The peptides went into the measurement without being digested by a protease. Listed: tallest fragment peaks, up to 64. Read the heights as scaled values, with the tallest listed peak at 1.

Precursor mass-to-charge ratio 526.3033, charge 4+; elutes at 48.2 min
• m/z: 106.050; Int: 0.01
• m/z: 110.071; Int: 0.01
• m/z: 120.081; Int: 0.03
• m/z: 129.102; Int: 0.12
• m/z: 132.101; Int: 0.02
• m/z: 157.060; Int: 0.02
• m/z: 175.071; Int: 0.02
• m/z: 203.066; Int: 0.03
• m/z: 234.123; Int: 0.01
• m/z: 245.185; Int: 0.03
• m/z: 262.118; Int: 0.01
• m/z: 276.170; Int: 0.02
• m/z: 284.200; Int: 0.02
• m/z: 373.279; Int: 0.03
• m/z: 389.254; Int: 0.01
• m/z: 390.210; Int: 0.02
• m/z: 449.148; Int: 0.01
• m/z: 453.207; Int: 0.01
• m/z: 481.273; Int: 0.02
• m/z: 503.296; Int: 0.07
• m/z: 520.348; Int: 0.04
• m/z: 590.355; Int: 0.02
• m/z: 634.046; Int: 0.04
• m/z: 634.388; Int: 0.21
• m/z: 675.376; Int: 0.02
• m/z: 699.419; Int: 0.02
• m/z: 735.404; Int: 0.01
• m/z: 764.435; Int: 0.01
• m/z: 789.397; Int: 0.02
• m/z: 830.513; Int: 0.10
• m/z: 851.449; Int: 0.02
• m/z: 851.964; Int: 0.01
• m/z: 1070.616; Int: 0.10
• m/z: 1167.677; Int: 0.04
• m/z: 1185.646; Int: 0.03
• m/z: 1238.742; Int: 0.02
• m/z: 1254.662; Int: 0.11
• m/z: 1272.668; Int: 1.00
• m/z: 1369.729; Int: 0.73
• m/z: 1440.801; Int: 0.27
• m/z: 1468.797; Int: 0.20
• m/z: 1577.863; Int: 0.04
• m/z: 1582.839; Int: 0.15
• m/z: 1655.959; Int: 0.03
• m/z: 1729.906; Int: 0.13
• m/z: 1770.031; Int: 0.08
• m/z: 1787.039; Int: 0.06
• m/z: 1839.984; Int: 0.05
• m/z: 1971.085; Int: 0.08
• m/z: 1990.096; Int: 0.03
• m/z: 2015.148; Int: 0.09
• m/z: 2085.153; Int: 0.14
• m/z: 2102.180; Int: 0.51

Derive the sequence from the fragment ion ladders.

The precursor sits at m/z 526.3033 with charge 4+, so the neutral mass is 2101.184 Da.

y series, reading in from the C-terminus, initial value water plus a proton (19.018):
y1 132.101: +113.083 = L/I
y2 245.185: +113.084 = L/I
y3 373.279: +128.094 = K
y4 520.348: +147.069 = F
y5 634.388: +114.040 = N
y7 830.513: +196.125 = possibly P + V (order not shown)
y? 1787.039: +956.526 = a gap of unknown composition
y? 2015.148: +228.109 = possibly D + L/I, or E + V, or M + P (order not shown)
Delta (MH+ - last y): 87.04 = S

b ladder as read from the N-terminus, with a proton (1.007) as the base:
b2 203.066: +202.059 = possibly A + M, or C + V, or D + S (order not shown)
b4 453.207: +250.141 = possibly H + L/I (order not shown)
b? 789.397: +336.190 = a gap of unknown composition
b? 1272.668: +483.271 = a gap of unknown composition
b? 1369.729: +97.061 = P
b? 1468.797: +99.068 = V
b? 1582.839: +114.042 = N
b? 1729.906: +147.067 = F
b? 1971.085: +241.179 = possibly K + L/I (order not shown)
Subtract the last b ion from the whole peptide (MH+, less water): 113.10 = L/I

Across the two ladders, b 203.066 to the complement of y 2015.148: 115.02 = D
Across the two ladders, b 203.066 to the complement of y 1787.039: 113.09 = L/I
Across the two ladders, b 453.207 to the complement of y 1787.039: 137.05 = H

What the steps support is SDLH(336.190 Da)(483.271 Da)PVNFKLL; they leave the rest open. Mass does not tell L from I, so L stands for either.

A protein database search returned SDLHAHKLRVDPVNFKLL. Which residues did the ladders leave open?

AHK accounts for the 336.190 gap (calc. 336.191).
LRVD accounts for the 483.271 gap (calc. 483.281).
Peptide mass: 2101.180 Da (calculated).

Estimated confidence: 99%
Assigned peaks: imm(H) = 110.07; imm(F) = 120.08; y(1) = 132.10; a(2) = 175.07; b(2) = 203.07; NF-CO internal = 234.12; y(2) = 245.19; NF internal = 262.12; FK internal = 276.17; y(3) = 373.28; FKL internal = 389.25; NFK internal = 390.21; b(4) = 453.21; NFKL internal = 503.30; y(4) = 520.35; y(16)(3+) = 634.05; y(5) = 634.39; PVNFKL internal = 699.42; b(7) = 789.40; y(7) = 830.51; b(11)-H2O = 1254.66; b(11) = 1272.67; b(12) = 1369.73; a(13) = 1440.80; b(13) = 1468.80; b(14) = 1582.84; b(15) = 1729.91; y(15) = 1787.04; b(16)-H2O = 1839.98; b(17) = 1971.09; y(17) = 2015.15; precursor = 2102.18